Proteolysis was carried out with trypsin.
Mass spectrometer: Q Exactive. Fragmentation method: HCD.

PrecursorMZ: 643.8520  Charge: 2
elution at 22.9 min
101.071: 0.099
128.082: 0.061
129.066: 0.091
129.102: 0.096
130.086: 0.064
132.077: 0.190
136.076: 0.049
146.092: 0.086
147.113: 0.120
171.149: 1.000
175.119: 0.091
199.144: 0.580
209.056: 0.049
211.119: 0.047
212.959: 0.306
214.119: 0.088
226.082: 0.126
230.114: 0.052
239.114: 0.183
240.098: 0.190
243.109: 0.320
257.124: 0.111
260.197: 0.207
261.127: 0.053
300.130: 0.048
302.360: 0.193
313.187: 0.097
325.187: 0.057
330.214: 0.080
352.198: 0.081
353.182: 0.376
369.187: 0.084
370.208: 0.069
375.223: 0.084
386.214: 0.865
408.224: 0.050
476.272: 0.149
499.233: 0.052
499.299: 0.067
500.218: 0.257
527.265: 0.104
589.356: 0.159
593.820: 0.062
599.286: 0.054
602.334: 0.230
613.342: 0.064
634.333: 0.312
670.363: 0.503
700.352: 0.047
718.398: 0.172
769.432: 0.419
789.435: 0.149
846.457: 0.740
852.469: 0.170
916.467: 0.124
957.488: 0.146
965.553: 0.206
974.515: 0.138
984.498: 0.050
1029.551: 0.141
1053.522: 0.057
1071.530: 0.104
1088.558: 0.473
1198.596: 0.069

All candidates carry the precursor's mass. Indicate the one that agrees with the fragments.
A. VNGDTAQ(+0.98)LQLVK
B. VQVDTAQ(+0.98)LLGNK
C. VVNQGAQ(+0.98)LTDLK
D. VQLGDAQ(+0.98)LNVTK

Choose C, VVNQGAQ(+0.98)LTDLK. b and y ions matched: 2 for A, 1 for B, 12 for C and 2 for D.

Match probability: 0.99
Peak annotations: immonium Q (101.071), internal GA (129.066), y1-H2O (129.102), y1-NH3 (130.086), y1 (147.113), a2 (171.149), b2 (199.144), internal VN (214.119), internal NQ (243.109), internal QGA (257.124), y2 (260.197), internal NQG (300.130), b3 (313.187), y3 (375.223), y7-H2O 2+ (386.214), y4 (476.272), y5 (589.356), y6 (718.398), y7 (789.435), y8 (846.457), y9-NH3 (957.488), y9 (974.515), y10-NH3 (1071.530), y10 (1088.558)